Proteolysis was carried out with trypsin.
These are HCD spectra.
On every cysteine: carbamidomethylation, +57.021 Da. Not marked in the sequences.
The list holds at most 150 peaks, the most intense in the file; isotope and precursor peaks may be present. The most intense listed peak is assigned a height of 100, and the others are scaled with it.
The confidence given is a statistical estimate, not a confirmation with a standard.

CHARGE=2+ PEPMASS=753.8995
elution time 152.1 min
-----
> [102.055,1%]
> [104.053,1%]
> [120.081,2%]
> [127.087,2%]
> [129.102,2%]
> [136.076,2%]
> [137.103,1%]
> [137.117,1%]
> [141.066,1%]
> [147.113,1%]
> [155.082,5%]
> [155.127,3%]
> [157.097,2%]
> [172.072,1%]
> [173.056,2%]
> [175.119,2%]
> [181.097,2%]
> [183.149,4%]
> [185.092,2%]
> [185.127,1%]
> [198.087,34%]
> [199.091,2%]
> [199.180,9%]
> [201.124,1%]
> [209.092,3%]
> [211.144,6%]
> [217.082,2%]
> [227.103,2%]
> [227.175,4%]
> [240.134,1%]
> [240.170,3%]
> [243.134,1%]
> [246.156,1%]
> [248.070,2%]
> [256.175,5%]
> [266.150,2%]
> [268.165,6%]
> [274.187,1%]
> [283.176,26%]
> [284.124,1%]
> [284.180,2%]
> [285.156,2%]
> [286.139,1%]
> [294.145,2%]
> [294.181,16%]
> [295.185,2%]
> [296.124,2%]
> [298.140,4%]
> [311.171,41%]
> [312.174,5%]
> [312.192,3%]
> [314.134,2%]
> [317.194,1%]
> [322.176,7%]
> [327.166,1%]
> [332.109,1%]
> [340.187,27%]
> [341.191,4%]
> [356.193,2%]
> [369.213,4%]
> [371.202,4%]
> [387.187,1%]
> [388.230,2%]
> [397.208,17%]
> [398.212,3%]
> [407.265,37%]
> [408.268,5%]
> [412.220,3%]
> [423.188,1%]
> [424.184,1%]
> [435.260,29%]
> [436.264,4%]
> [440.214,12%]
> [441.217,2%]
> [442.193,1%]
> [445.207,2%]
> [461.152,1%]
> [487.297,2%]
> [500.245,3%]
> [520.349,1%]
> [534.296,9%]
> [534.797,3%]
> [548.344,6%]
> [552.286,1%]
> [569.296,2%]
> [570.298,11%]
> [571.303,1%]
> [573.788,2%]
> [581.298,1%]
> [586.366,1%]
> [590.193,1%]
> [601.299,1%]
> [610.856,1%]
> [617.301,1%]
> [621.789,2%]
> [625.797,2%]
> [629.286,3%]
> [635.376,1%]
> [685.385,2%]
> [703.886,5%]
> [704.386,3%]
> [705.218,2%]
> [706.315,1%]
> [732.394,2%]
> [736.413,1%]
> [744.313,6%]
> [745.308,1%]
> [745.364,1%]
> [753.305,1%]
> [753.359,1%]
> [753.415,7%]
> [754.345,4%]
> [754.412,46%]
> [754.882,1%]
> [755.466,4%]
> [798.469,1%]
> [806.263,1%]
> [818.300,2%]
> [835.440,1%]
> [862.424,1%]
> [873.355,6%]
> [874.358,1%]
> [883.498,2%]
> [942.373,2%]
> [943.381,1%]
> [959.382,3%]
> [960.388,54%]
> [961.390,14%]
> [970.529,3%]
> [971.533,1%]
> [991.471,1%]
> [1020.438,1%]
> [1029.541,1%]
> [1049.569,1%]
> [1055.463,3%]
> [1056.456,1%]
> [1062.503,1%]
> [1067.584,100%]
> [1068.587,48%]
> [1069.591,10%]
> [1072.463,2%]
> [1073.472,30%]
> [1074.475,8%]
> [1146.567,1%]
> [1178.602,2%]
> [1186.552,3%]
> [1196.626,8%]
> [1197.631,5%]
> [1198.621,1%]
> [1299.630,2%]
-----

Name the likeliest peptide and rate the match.
(+43.01)-GPLEPSEPAVVAAAR, probability 99%

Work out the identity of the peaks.
175.119: y1, 246.156: y2, 317.194: y3, 388.230: y4, 487.297: y5, 586.366: y6, 883.498: y9, 970.529: y10, 1067.584: y11, 534.296: y11 2+, 1196.626: y12, 703.886: y14 2+, 198.087: b2, 311.171: b3, 440.214: b4, 371.202: y4-NH3, 1049.569: y11-H2O, 283.176: a3, 412.220: a4, 268.165: int PAV, 296.124: int EPS-H2O, 298.140: int EPA, 314.134: int EPS, 322.176: int PLE-H2O, 340.187: int PLE, 397.208: int EPAV, 102.055: Imm-E, 199.091: b2 iso1, 284.180: a3 iso1, 312.174: b3 iso1, 341.191: int PLE iso1, 398.212: int EPAV iso1, 441.217: b4 iso1, 534.797: y11 2+ iso1, 704.386: y14 2+ iso1, 971.533: y10 iso1, 1068.587: y11 iso1, 1069.591: y11 iso2, 1197.631: y12 iso1

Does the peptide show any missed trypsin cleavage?
Count: 0.

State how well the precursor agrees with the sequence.
Calculated m/z: 753.8992; error: +0.4 ppm.

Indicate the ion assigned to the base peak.
The identity of the m/z 1067.584 peak is y11: the last 11 residues (PSEPAVVAAAR), charge 1+.